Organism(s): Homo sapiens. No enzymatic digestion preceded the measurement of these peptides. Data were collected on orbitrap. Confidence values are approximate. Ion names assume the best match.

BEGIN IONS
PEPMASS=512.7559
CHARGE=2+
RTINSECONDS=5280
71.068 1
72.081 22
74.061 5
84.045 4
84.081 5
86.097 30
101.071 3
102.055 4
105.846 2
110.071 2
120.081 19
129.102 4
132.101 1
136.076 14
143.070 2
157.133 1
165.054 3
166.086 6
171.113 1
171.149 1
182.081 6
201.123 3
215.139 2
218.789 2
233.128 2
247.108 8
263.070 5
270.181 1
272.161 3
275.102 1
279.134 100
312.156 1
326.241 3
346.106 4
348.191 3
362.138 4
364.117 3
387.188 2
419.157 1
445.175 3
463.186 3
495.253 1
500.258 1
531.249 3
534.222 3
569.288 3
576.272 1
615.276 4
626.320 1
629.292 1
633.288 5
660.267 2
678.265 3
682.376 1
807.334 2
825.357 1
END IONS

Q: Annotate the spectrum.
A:
  182.081 y1
  279.134 y2
  247.108 b2
  362.138 b3
  463.186 b4
  576.272 b5
  633.288 b6
  445.175 b4-H2O
  615.276 b6-H2O
  682.376 b7-CH4SO
  171.113 internal LG
  215.139 internal TL
  263.070 internal M(ox)D
  272.161 internal TLG
  346.106 internal M(ox)DT-H2O
  364.117 internal M(ox)DT
  387.188 internal DTLG
  72.081 imm V
  74.061 imm T
  86.097 imm L/I
  136.076 imm Y

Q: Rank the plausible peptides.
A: VM(ox)DTLGIPY (99%)

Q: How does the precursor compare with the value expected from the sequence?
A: Theory gives m/z 512.7546; the error is then +2.5 ppm.

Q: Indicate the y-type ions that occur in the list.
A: y1 and y2.

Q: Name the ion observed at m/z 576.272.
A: The ion b5 accounts for m/z 576.272: the first 5 residues (VMDTL), charge 1+.

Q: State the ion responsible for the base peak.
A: That peak, m/z 279.134, is y2: the last 2 residues (PY), charge 1+.